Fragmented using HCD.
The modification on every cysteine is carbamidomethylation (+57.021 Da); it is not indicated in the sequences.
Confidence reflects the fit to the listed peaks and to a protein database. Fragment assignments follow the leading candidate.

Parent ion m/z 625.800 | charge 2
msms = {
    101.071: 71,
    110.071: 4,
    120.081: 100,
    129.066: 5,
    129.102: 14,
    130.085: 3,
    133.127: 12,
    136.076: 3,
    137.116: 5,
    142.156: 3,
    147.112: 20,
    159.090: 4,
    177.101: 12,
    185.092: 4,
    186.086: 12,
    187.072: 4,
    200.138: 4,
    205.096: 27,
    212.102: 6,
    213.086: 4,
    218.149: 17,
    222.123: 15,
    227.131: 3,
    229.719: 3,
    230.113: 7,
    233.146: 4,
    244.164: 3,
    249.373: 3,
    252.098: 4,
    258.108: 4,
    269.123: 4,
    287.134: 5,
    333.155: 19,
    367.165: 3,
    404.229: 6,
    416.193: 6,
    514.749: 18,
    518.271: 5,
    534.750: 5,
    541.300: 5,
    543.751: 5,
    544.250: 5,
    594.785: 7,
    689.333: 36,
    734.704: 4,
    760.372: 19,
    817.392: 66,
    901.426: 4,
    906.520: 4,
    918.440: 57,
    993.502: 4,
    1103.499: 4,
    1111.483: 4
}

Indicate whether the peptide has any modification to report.
Negative.

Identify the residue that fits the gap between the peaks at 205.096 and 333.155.
Difference 128.059, in line with glutamine (Q) (residue mass 128.059).

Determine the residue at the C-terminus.
K = lysine.

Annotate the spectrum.
101.07: imm(Q) | 120.08: imm(F) | 129.07: int(GA) | 129.10: y1-18 | 130.09: y1-17 | 147.11: y1 | 159.09: imm(W) | 177.10: a2 | 186.09: int(GQ) | 200.14: y2-18 | 205.10: b2 | 212.10: int(QT-18) | 218.15: y2 | 230.11: int(QT) | 269.12: int(GQT-18) | 287.13: int(GQT) | 333.16: b3 | 404.23: y3 | 416.19: b4-18 | 514.75: y10-18^2+ | 518.27: y4 | 543.75: y11-17^2+ | 544.25: b6-18 | 689.33: y6 | 760.37: y7 | 817.39: y8 | 918.44: y9

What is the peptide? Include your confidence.
FGQTGAGNNWAK [99%]

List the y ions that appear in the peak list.
y1, y2, y3, y4, y6, y7, y8 and y9.